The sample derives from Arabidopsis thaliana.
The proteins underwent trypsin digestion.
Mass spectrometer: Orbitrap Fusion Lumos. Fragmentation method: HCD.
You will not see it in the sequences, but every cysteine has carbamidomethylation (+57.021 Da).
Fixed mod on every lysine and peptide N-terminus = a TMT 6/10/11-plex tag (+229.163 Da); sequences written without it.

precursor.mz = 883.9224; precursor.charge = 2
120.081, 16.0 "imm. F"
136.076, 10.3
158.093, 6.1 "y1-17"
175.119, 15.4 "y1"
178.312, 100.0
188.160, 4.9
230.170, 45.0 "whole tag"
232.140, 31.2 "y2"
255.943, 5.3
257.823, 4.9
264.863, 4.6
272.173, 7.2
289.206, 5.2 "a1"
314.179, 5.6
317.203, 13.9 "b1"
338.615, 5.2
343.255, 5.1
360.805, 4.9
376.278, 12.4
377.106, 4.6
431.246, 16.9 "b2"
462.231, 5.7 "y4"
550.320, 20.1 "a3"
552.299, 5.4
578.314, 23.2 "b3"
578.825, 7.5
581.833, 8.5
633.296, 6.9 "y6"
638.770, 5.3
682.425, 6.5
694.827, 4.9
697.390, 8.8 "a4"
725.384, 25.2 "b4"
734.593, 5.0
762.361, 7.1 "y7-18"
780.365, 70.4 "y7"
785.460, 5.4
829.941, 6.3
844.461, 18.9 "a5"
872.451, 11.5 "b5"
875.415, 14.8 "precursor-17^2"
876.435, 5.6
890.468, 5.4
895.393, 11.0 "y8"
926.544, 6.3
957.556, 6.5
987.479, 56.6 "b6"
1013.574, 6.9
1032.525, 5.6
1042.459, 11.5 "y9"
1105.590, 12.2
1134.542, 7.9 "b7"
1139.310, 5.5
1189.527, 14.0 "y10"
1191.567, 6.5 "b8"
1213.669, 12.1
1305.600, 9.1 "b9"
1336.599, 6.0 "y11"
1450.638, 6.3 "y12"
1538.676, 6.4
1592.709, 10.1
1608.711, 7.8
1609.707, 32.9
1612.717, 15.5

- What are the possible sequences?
  SNFFFDFGNTEGR
Assignment confidence: 0.99

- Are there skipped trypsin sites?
  Zero missed sites.